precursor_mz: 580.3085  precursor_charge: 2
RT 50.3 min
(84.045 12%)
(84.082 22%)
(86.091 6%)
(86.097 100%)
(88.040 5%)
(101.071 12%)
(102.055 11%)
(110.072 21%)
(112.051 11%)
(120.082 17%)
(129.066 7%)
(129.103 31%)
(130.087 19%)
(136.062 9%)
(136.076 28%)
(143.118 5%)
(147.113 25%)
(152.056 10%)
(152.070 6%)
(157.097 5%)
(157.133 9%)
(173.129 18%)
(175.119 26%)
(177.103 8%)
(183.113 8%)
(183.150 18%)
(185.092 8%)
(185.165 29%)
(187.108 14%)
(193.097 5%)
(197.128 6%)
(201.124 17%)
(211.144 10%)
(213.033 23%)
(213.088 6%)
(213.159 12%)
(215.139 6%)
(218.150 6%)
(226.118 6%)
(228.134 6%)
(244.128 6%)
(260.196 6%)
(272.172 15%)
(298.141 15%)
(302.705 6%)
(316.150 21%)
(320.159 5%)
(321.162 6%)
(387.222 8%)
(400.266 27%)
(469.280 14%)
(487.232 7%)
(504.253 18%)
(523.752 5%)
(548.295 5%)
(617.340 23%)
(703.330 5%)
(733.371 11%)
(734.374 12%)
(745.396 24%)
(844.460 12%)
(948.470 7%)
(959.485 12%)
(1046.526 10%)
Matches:
1. LSDVQINTNR: very strong
Formula: C47H82N16O18 | Precursor mass error: +2.7 ppm | Intensity explained: 38% | Cleavages seen: 7 of 9 | From protein: Spindle-defective protein 5 (spd-5, P91349) | Protein positions: 735-744 | Organism: Caenorhabditis elegans | Observed mass: 1158.602 Da
Labelled peaks: 84.045 imm Q-17 | 86.097 imm L/I | 88.040 imm D | 101.071 imm Q | 173.129 a2 | 175.119 y1 | 183.113 b2-18 | 201.124 b2 | 298.141 b3-18 | 316.150 b3 | 487.232 y4-17 | 504.253 y4 | 617.340 y5 | 745.396 y6 | 844.460 y7 | 959.485 y8 | 1046.526 y9

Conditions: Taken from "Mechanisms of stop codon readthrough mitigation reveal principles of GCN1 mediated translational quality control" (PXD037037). The study covers Caenorhabditis elegans and Homo sapiens. Protease used: trypsin. Mass spectrometer Q Exactive HF, fragmentation HCD.